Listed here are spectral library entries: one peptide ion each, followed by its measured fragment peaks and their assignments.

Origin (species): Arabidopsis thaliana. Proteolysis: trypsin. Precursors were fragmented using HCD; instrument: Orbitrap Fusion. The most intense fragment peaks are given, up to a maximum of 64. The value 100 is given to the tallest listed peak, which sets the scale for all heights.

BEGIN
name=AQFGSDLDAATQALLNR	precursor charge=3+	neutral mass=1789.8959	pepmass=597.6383
• 119.081	5
• 120.081	13 (immonium F)
• 155.081	7
• 166.050	9
• 172.108	6 (a2)
• 175.119	16 (y1)
• 181.628	20
• 183.076	32 (b2-NH3)
• 187.070	8 (int. DA)
• 200.103	69 (b2)
• 205.098	9 (int. FG)
• 212.104	5 (int. TQ-H2O)
• 229.119	6 (int. DL)
• 230.113	15 (int. TQ)
• 233.166	5
• 260.088	7 (int. GSD)
• 272.137	9 (y2-NH3)
• 289.163	26 (y2)
• 301.153	4 (int. ATQ)
• 344.146	7 (int. DLD)
• 347.172	11 (b3)
• 348.712	14
• 349.208	6 (y6-NH3^2+)
• 369.204	5
• 373.176	6
• 385.219	6 (y3-NH3)
• 402.247	48 (y3)
• 407.156	16 (int. FGSD)
• 408.241	5 (y7^2+)
• 491.229	5 (b5)
• 492.245	5
• 502.221	4
• 515.331	62 (y4)
• 520.242	5
• 524.339	5
• 530.242	5
• 559.240	5
• 586.369	100 (y5)
• 606.247	7 (b6)
• 630.271	4
• 635.272	12
• 688.304	5
• 697.401	13 (y6-NH3)
• 706.299	6
• 714.427	62 (y6)
• 777.345	4
• 778.342	7
• 815.474	63 (y7)
• 834.365	30 (b8)
• 860.383	10
• 868.498	11 (y8-H2O)
• 877.410	12 (a9)
• 886.510	28 (y8)
• 887.527	6
• 905.397	13 (b9)
• 939.537	9 (y9-H2O)
• 940.555	7
• 957.551	19 (y9)
• 976.439	7 (b10)
• 1054.566	12 (y10-H2O)
• 1055.558	12 (y10-NH3)
• 1072.571	19 (y10)
• 1077.485	7 (b11)
• 1185.673	8
END
Certainty: 0.99

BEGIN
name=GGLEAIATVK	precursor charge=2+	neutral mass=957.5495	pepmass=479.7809
• 84.081	2 (immonium K-NH3)
• 86.096	100 (immonium L/I)
• 87.055	5 (a2)
• 102.055	3 (immonium E)
• 115.050	4 (b2)
• 115.086	2
• 120.081	26
• 129.102	4 (y1-H2O)
• 130.087	3 (y1-NH3)
• 136.076	3
• 143.118	7
• 147.113	8 (y1)
• 158.093	2
• 173.128	8 (int. TV-CO)
• 181.617	3
• 181.636	6
• 183.112	2 (int. TV-H2O)
• 185.129	3 (int. AI)
• 186.087	2
• 187.108	4
• 200.140	2 (a3)
• 201.088	2 (int. EA)
• 201.123	4 (int. TV)
• 215.139	5 (int. LE-CO)
• 228.135	10 (b3)
• 233.165	23
• 243.134	5 (int. LE)
• 246.182	6 (y2)
• 254.149	3
• 261.160	6
• 262.119	3
• 268.165	3 (int. IAT-H2O)
• 286.175	2 (int. IAT)
• 300.156	2 (int. GLE)
• 314.171	4 (int. LEA)
• 326.181	2
• 339.204	3
• 343.207	4
• 347.229	10 (y3)
• 375.204	3
• 400.261	2
• 418.266	18 (y4)
• 428.216	3 (b5)
• 438.272	3
• 450.238	3
• 456.291	3
• 468.246	6
• 512.294	2
• 513.316	18
• 531.352	14 (y5)
• 545.301	3
• 546.315	2
• 567.309	3
• 584.355	12
• 602.388	39 (y6)
• 659.393	4
• 681.368	4
• 698.395	40
• 713.421	8 (y7-H2O)
• 731.430	33 (y7)
• 758.452	3
• 828.436	3
• 844.518	3 (y8)
• 845.464	7
END
Certainty: 0.99

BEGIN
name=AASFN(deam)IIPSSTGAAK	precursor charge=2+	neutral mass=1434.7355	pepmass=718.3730
• 115.087	10 (a2)
• 120.081	20 (immonium F)
• 129.102	7 (y1-H2O)
• 143.082	16 (b2)
• 147.113	7 (y1)
• 173.129	23
• 181.621	4
• 183.113	5
• 185.093	6 (int. PS)
• 201.124	33 (y2-NH3)
• 207.113	19
• 212.103	15 (b3-H2O)
• 218.150	6 (y2)
• 229.120	7 (int. N(deam)I)
• 230.114	25 (b3)
• 232.141	7
• 234.145	6
• 254.114	7 (int. PSS-H2O)
• 263.102	5 (int. FN(deam))
• 272.124	6 (int. PSS)
• 289.187	8 (y3)
• 331.177	11
• 342.203	5 (int. N(deam)II)
• 346.209	19 (y4)
• 348.193	8
• 355.161	6
• 359.173	8 (b4-H2O)
• 376.188	5 (int. FN(deam)I)
• 435.224	6
• 445.209	8
• 447.257	14 (y5)
• 461.274	5
• 465.209	10
• 473.237	9
• 483.222	9
• 501.232	14 (int. PSSTGA)
• 516.250	7
• 534.287	19 (y6)
• 536.249	10
• 544.272	7
• 547.289	5
• 554.260	11
• 572.270	16
• 577.295	5 (a6)
• 587.282	7 (b6-H2O)
• 590.281	13
• 605.290	5 (b6)
• 621.319	13 (y7)
• 676.323	8
• 682.349	5
• 700.360	22 (b7-H2O)
• 791.350	18
• 813.437	5
• 818.398	8
• 831.456	100 (y9)
• 904.435	11
• 944.541	15 (y10)
• 1002.505	4
• 1005.483	13
• 1059.565	57 (y11)
• 1089.513	9
• 1134.527	5
• 1206.636	5 (y12)
• 1235.576	17
END
Certainty: 0.98

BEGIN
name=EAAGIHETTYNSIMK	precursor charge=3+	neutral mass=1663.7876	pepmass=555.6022
• 102.055	8 (a1)
• 110.071	28 (immonium H)
• 129.102	20 (y1-H2O)
• 130.086	14 (y1-NH3)
• 136.076	100 (immonium Y)
• 147.113	34 (y1)
• 155.081	51
• 173.092	27 (a2)
• 181.620	10
• 181.636	10
• 183.076	25 (b2-H2O)
• 201.087	12 (b2)
• 202.083	6 (int. NS)
• 226.119	14
• 237.123	10
• 251.150	10 (int. IH)
• 254.114	18 (b3-H2O)
• 267.108	25 (int. HE)
• 278.118	10
• 278.154	69 (y2)
• 290.815	6
• 297.155	6 (int. NSI-H2O)
• 308.173	15 (int. GIH)
• 311.135	12 (b4-H2O)
• 315.166	13 (int. NSI)
• 337.669	6
• 351.214	7
• 368.158	6 (int. HET)
• 379.209	10 (int. AGIH)
• 391.239	12 (y3)
• 396.225	9
• 423.707	8
• 437.213	15 (int. GIHE)
• 437.708	9
• 478.271	29 (y4)
• 508.253	9
• 528.742	6
• 538.257	7
• 561.277	18 (b6-H2O)
• 575.288	8 (y5-NH3)
• 592.313	66 (y5)
• 594.285	8
• 603.284	14 (y10-H2O^2+)
• 603.778	8 (y10-NH3^2+)
• 609.300	6
• 612.291	72 (y10^2+)
• 674.331	8
• 688.341	8 (y12-H2O^2+)
• 690.318	19 (b7-H2O)
• 692.339	8
• 697.343	30 (y12^2+)
• 710.351	8
• 723.856	15 (y13-H2O^2+)
• 732.862	29 (y13^2+)
• 755.377	53 (y6)
• 768.380	7 (y14^2+)
• 773.361	21
• 791.369	27 (b8-H2O)
• 830.392	9
• 856.412	37
• 874.408	32
• 892.419	22 (b9-H2O)
• 957.475	29 (y8)
• 1086.514	35 (y9)
END
Certainty: 0.99